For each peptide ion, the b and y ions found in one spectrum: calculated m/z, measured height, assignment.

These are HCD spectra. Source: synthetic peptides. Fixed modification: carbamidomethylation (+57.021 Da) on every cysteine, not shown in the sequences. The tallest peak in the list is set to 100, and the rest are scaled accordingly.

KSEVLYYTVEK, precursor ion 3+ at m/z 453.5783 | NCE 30
147.11 43 y1
173.09 16 b3++
216.13 13 b2
238.64 2 y4++
276.16 60 y2
320.17 4 y5++
345.18 15 b3
375.22 38 y3
444.25 89 b4
476.27 100 y4
557.33 99 b5
639.33 98 y5
720.39 36 b6
802.40 46 y6

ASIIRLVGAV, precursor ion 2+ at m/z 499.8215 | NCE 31
118.09 90 y1
159.08 25 b2
189.12 36 y2
246.14 22 y3
271.18 3 b5++
272.16 6 b3
327.72 4 b6++
345.21 7 y4
405.76 4 b8++
420.79 7 y8++
541.35 20 b5
614.40 50 y6
654.43 27 b6
727.48 98 y7
753.50 71 b7
810.52 74 b8
840.57 45 y8
881.56 100 b9
927.60 16 y9

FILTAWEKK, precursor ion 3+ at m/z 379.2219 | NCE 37
147.11 36 y1
261.16 24 b2
275.21 100 y2
295.67 3 y4++
331.19 4 y5++
374.24 3 b3
381.71 2 y6++
404.25 33 y3
475.29 1 b4
546.33 1 b5
590.33 46 y4
661.37 42 y5
762.41 44 y6
875.50 6 y7

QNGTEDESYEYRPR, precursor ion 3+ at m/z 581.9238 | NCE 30
175.12 3 y1
243.11 6 b2
272.17 8 y2
296.17 20 y4++
360.69 2 y5++
442.22 6 y6++
485.74 38 y7++
550.26 60 y8++
591.34 8 y4
607.78 100 y9++
672.30 90 y10++
720.38 2 y5
722.82 29 y11++
751.33 95 y12++
808.35 29 y13++

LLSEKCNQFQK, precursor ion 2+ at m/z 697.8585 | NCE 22
147.11 12 y1
227.18 15 b2
275.17 7 y2
422.24 6 y3
541.26 5 y8++
584.77 100 y9++
624.81 5 b10++
641.32 19 y10++
824.37 27 y6
952.47 8 y7
973.48 5 b8
1168.54 24 y9
1248.60 16 b10

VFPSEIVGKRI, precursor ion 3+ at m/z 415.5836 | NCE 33
132.10 42 y1
237.16 4 y4++
247.14 21 b2
286.70 6 y5++
288.20 27 y2
343.24 8 y6++
407.76 9 y7++
451.28 31 y8++
473.32 86 y4
499.80 81 y9++
572.39 100 y5
685.47 38 y6
814.51 43 y7
901.55 73 y8

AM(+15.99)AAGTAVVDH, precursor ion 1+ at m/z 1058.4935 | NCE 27
156.08 27 y1
219.08 9 b2
271.10 36 y2
290.12 22 b3
361.15 21 b4
370.17 86 y3
418.18 8 b5
469.24 90 y4
519.22 27 b6
540.28 54 y5
590.26 58 b7
641.33 27 y6
689.33 100 b8
698.35 75 y7
769.38 31 y8
788.40 47 b9
840.42 46 y9
903.42 53 b10
987.46 5 y10

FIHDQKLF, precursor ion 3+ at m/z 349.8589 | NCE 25
166.09 92 y1
257.13 9 b4++
279.17 7 y2
385.20 3 b6++
394.21 83 y6++
398.22 7 b3
407.27 7 y3
441.75 7 b7++
450.75 100 y7++
513.25 5 b4
535.32 5 y4
641.30 4 b5
650.35 23 y5
769.40 6 b6
787.41 7 y6

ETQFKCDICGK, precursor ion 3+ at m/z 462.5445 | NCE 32
147.11 15 y1
182.59 1 y3++
204.13 37 y2
239.13 2 y4++
364.16 100 y3
376.66 5 y6++
440.70 57 y7++
477.25 42 y4
506.22 2 b4
514.24 40 y8++
578.27 4 y9++
592.28 38 y5
628.79 6 y10++
752.31 79 y6
880.40 12 y7
1027.47 4 y8

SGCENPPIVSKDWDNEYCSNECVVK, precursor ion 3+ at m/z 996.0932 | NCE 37
145.06 25 b2
147.11 38 y1
246.18 47 y2
305.09 100 b3
345.25 23 y3
434.13 46 b4
505.28 51 y4
548.18 18 b5
634.32 24 y5
645.23 12 b6
748.37 20 y6
835.40 44 y7
855.37 7 b8
954.43 6 b9
995.43 41 y8
996.43 44 b17++
1158.49 34 y9
1220.05 13 y20++
1287.53 11 y10
1401.58 12 y11
1516.60 8 y12
1702.68 8 y13
1817.71 9 y14

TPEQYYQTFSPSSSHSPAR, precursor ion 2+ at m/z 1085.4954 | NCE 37
175.12 21 y1
199.11 40 b2
328.15 24 b3
343.21 37 y3
430.24 28 y4
456.21 41 b4
567.30 10 y5
619.27 26 b5
654.33 12 y6
741.36 15 y7
782.34 9 b6
925.45 100 y9
1012.48 72 y10
1159.55 58 y11
1260.60 62 y12
1388.66 33 y13
1551.72 36 y14

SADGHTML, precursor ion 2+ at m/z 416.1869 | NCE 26
132.10 30 y1
159.08 61 b2
263.14 3 y2
274.10 5 b3
285.12 7 b6++
350.64 1 b7++
364.19 1 y3
372.67 5 y7++
468.18 5 b5
501.25 7 y4
558.27 13 y5
569.23 16 b6
673.30 100 y6
700.27 17 b7
744.33 17 y7